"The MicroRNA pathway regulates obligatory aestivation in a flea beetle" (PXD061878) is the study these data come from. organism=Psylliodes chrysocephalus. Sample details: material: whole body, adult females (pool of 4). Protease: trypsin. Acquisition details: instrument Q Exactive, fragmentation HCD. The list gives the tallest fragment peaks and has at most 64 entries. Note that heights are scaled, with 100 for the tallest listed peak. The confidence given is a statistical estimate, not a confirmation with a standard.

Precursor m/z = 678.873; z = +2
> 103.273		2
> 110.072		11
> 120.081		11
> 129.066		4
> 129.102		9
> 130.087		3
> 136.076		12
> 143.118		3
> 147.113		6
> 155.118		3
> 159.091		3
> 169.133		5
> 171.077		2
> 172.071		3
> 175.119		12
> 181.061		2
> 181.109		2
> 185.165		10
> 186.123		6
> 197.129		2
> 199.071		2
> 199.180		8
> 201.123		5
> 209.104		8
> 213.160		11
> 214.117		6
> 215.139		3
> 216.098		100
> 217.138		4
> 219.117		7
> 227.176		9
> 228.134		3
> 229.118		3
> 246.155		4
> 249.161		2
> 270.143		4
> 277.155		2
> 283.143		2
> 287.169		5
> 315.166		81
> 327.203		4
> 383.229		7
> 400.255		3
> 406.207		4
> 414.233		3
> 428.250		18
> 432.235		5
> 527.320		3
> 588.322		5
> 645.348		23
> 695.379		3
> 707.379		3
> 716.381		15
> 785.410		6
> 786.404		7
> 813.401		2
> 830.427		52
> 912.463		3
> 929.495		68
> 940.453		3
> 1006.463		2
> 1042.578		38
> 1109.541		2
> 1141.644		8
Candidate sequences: {"TNVIVNAGGVWAR": "99%"}
Mods: none
Theoretical neutral mass: 1355.7310 Da
Explained intensity: 74%
Backbone bonds with an ion: 10 of 12
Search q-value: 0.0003
Protein match: Sarcosine dehydrogenase (PSYICH_LOCUS4877, A0A9P0GBV2)
Neutral mass: 1355.731 Da
Order taken from the database: T1-N2, G9-V10
Peak identities:
175.12  y1
246.16  y2
432.24  y3
588.32  y5
645.35  y6
716.38  y7
830.43  y8
929.50  y9
1042.58  y10
1141.64  y11
216.10  b2
315.17  b3
428.25  b4
527.32  b5
813.40  y8-NH3
912.46  y9-NH3
199.07  b2-NH3
287.17  a3
400.26  a4
129.07  internal-AG
185.17  internal-VI-CO
186.12  internal-NV-CO
213.16  internal-VI
214.12  internal-NV
327.20  internal-NVI
159.09  imm W